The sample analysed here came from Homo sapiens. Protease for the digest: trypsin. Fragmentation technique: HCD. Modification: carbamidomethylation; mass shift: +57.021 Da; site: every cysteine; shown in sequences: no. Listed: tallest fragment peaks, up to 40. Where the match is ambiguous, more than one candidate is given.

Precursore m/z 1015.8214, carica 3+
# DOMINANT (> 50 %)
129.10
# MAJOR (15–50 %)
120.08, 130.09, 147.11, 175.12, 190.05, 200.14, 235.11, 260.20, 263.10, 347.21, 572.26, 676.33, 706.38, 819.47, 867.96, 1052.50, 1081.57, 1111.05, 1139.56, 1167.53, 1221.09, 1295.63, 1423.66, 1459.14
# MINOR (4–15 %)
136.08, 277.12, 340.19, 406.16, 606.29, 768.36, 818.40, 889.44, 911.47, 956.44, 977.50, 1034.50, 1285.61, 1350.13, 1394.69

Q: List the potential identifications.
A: AKFEEYGPVIECDIVKDYAFVHMER, almost certain, 99%

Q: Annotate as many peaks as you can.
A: F immonium (120.08); Y immonium (136.08); y1 (175.12); b2 (200.14); internal YA (235.11); internal FE (277.12); b3 (347.21); internal FEE (406.16); y4 (572.26); b6 (768.36); y6 (818.40); y7 (889.44); y15²⁺ (956.44); y8-H2O (1034.50); y8 (1052.50); y18²⁺ (1111.05); y19²⁺ (1139.56); y9 (1167.53); y20²⁺ (1221.09); y21²⁺ (1285.61); y10 (1295.63); y22²⁺ (1350.13); y11 (1394.69); b12 (1423.66)

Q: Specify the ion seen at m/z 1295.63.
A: m/z 1295.63 corresponds to y10, i.e. the last 10 residues (KDYAFVHMER), charge 1+.

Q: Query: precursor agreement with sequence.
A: With a calculated m/z of 1015.8210, the error comes to +0.4 ppm.

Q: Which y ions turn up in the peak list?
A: y1, y4, y6, y7, y8, y9, y10, y11, y15, y18, y19, y20, y21 and y22.

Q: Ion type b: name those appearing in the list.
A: b2, b3, b6 and b12.